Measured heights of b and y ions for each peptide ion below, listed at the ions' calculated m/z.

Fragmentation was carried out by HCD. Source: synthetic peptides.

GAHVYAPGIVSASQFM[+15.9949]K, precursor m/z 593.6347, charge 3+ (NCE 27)
(147.113, 5) y1; (266.125, 5) b3; (294.148, 7) y2; (328.657, 2) y5++; (348.677, 4) b7++
(364.176, 3) y6++; (365.193, 10) b4; (377.188, 9) b8++; (407.692, 8) y7++; (433.730, 32) b9++
(441.217, 10) y3; (457.226, 13) y8++; (483.264, 11) b10++; (526.780, 8) b11++; (528.257, 10) b5
(569.275, 7) y4; (590.805, 4) y11++; (599.294, 45) b6; (656.307, 43) y5; (696.346, 1) b7
(727.344, 35) y6; (743.378, 1) b15++; (753.368, 70) b8; (814.376, 100) y7; (866.452, 90) b9
(913.445, 28) y8; (965.520, 9) b10; (1083.550, 2) y10

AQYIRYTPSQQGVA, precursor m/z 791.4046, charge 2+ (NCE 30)
(189.123, 6) y2; (200.103, 36) b2; (246.145, 2) y3; (363.166, 15) b3; (374.203, 8) y4
(448.735, 1) b7++; (476.250, 2) b4; (497.261, 2) b8++; (502.262, 3) y5; (540.777, 2) b9++
(604.807, 7) b10++; (632.352, 13) b5; (668.836, 13) b11++; (686.347, 23) y7; (697.347, 58) b12++
(746.881, 2) b13++; (787.394, 2) y8; (795.415, 9) b6; (896.462, 100) b7; (1080.547, 17) b9
(1106.559, 6) y10; (1208.606, 38) b10; (1219.643, 4) y11; (1336.664, 8) b11; (1382.706, 6) y12
(1393.686, 16) b12

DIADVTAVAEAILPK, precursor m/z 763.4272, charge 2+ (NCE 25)
(147.113, 3) y1; (229.118, 45) b2; (244.166, 55) y2; (300.155, 18) b3; (357.250, 41) y3
(371.229, 1) y7++; (415.182, 57) b4; (470.334, 8) y4; (514.251, 36) b5; (541.371, 11) y5
(615.298, 17) b6; (649.372, 2) y13++; (670.413, 21) y6; (686.336, 16) b7; (741.451, 58) y7
(785.404, 17) b8; (840.519, 51) y8; (856.441, 7) b9; (911.556, 46) y9; (985.484, 5) b10
(1012.604, 100) y10; (1056.521, 13) b11; (1111.672, 18) y11; (1169.605, 10) b12; (1226.699, 22) y12
(1282.689, 4) b13; (1297.736, 23) y13